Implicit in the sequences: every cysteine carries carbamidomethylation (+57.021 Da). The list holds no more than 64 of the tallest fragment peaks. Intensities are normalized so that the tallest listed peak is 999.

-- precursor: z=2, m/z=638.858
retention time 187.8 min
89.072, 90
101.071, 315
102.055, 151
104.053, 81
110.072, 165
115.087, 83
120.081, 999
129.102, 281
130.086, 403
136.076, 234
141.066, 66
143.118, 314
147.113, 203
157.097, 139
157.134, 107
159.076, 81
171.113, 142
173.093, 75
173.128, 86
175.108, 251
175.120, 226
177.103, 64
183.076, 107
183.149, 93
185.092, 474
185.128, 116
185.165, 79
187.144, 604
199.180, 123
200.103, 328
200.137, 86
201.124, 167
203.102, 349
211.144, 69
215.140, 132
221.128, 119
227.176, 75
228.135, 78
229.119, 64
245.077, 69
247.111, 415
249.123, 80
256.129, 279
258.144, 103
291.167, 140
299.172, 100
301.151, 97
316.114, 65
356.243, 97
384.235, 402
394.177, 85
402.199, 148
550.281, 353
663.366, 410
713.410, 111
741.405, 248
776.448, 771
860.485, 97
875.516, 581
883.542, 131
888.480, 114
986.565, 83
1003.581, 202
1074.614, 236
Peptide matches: {"TTAQVLIRFPM": "99%"}
Mods: none
Matched intensity: 54%
Bond coverage: 8 of 10
Source protein: Aldo-keto reductase family 1 member B1 (AKR1B1, P15121)
Protein positions: 244-254
Organism: Homo sapiens
Order not fixed by the main ion series: P10-M11
Fragment annotation:
120.08,immonium F
776.45,y6+
875.52,y7+
185.09,b2-H2O+
247.11,y2+
663.37,y5+
550.28,y4+
203.10,b2+
200.10,int AQ
101.07,immonium Q
256.13,b3-H2O+
175.11,a2+
1074.61,y9+
1003.58,y8+
402.20,b4+
883.54,b8+
199.18,int LI-CO
299.17,int AQV
301.15,int TAQ
200.14,int QV-CO
394.18,y3+
104.05,immonium M
228.14,int QV
227.18,int LI
173.09,int TA

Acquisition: The sample was taken from Homo sapiens. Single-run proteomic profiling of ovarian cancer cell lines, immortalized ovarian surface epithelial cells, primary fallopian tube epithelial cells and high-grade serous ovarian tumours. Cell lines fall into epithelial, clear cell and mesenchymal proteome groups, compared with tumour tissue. Sample conditions: material: cell line; strain: OVSAHO. Peptide fragmentation: HCD.